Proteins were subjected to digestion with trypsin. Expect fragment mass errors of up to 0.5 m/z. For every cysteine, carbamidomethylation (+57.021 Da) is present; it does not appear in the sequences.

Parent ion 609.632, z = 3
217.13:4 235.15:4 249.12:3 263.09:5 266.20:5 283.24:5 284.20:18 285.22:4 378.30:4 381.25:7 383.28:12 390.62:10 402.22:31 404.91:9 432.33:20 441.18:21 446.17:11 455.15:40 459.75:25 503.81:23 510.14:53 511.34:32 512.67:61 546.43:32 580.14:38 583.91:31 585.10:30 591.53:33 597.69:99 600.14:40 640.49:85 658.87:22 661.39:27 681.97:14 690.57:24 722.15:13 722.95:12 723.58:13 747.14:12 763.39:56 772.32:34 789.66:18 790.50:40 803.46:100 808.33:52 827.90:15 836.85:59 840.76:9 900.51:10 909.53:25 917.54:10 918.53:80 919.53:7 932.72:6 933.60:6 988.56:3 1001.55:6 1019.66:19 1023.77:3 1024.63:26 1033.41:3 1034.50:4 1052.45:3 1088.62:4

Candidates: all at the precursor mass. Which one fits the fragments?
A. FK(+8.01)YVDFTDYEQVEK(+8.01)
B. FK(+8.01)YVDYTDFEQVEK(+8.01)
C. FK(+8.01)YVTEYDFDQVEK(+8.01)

A
Matched b and y ions per candidate: 25 for A, 13 for B and 10 for C.

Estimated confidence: near certain
Peaks accounted for:
- y3 +VEK(+8.01), 383.28
- y4 +Q, 511.34
- y5 +E, 640.49
- y6 +Y, 803.46
- y6^2, 402.22
- y7 +D, 918.53
- y7^2, 459.75
- y8 +T, 1019.66
- y8^2, 510.14
- y9^2 +F, 583.91
- y13^2, 840.76
- b4, 546.43
- b5 +D, 661.39
- b6 +F, 808.33
- b6^2, 404.91
- b7 +T, 909.53
- b7^2, 455.15
- b8 +D, 1024.63
- b8^2, 512.67
- b10^2 +YE, 658.87
- b13^2 +QVE, 836.85
- y7-H2O, 900.51
- y8-H2O, 1001.55
- y11-H2O^2, 681.97
- b6-H2O, 790.50
- b8-H2O^2, 503.81
- b13-H2O^2, 827.90
- y2 or b2, 284.20
- b12-H2O^2 or y12-H2O^2, 763.39
- y12^2 or b12^2, 772.32
- y7+i, 919.53